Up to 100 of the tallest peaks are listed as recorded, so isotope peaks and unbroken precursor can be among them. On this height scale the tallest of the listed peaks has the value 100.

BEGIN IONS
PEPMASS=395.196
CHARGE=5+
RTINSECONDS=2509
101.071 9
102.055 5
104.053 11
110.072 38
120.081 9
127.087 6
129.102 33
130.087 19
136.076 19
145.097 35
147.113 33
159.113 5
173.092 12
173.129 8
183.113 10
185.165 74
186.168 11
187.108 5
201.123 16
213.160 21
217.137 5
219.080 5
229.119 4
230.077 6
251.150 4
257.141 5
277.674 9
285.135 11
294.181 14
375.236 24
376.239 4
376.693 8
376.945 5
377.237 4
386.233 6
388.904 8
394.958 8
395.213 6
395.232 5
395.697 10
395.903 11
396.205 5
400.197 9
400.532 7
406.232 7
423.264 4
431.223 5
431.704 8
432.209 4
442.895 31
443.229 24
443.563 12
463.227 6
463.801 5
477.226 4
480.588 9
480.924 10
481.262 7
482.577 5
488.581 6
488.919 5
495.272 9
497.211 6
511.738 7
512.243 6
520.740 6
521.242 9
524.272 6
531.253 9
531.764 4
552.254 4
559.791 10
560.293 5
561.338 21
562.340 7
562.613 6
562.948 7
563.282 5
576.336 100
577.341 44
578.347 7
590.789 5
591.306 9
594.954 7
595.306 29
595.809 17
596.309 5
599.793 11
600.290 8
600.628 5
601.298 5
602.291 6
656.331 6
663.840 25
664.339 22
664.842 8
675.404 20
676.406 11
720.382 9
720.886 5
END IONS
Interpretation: TANDMIHAENMRLGRDK 99%
Elemental formula: C79H134N28O27S2
Calculated monoisotopic mass: 1970.9415 Da
Backbone bonds with an ion: 9 of 16
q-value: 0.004
Protein: Moesin (Msn, P26041)
Position in protein: 539-555
Peak labels:
102.055: immonium E
104.053: immonium M
110.072: immonium H
129.102: y(1)-H2O+
130.087: y(1)-NH3+
145.097: a(2)+
147.113: y(1)+
173.092: b(2)+
442.895: y(11)+++
443.229: y(11)+++ isotope
443.563: y(11)+++ 2nd isotope
480.588: y(12)+++
480.924: y(12)+++ isotope
481.262: y(12)+++ 2nd isotope
495.272: y(8)++
524.272: y(13)+++
559.791: y(9)++
560.293: y(9)++ isotope
562.613: y(14)+++
562.948: y(14)+++ isotope
563.282: y(14)+++ 2nd isotope
595.306: y(10)++
595.809: y(10)++ isotope
596.309: y(10)++ 2nd isotope
663.840: y(11)++
664.339: y(11)++ isotope
664.842: y(11)++ 2nd isotope
720.382: y(12)++
720.886: y(12)++ isotope

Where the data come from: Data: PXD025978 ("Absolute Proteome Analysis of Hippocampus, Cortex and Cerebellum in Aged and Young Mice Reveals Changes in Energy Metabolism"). Taxon: Mus musculus. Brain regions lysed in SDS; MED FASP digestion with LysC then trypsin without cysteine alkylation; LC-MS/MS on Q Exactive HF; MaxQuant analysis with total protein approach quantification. Recorded for this sample: strain: C57BL/10J; extract: SDS lysate, MED FASP LysC and trypsin digest. Digestion: trypsin. For these measurements the instrument was Q Exactive HF and fragmentation was done by HCD.